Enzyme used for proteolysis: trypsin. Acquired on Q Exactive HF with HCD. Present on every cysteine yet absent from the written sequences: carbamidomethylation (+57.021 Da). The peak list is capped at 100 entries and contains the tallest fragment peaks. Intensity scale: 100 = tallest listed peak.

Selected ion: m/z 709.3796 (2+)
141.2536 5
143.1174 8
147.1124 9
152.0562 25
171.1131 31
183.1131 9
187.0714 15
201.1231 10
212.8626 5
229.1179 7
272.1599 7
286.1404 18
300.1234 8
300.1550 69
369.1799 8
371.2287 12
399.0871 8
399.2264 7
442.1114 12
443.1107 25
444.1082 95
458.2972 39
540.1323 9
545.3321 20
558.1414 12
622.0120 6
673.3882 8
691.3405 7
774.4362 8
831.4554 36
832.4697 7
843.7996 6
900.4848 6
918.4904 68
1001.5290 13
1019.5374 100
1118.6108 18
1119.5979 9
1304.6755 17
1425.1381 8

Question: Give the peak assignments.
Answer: y1 (147.11), y4 (458.30), y5 (545.33), y6 (673.39), y7 (774.44), y8 (831.46), y9 (918.49), y10 (1019.54), y11 (1118.61), y13 (1304.68), b2 (171.11), b3 (300.16), b4 (399.23), y9-H2O (900.48), y10-H2O (1001.53), a2 (143.12), a3 (272.16), a4 (371.23), internal-VT-H2O (183.11), internal-GE (187.07), internal-VT (201.12), internal-EV (229.12), internal-GEV (286.14)

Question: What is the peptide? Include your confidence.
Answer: IGEVTSGTQSPTLK [99%]

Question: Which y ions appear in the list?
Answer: y1, y4, y5, y6, y7, y8, y9, y10, y11 and y13.

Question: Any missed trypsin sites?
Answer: Missed sites: 0.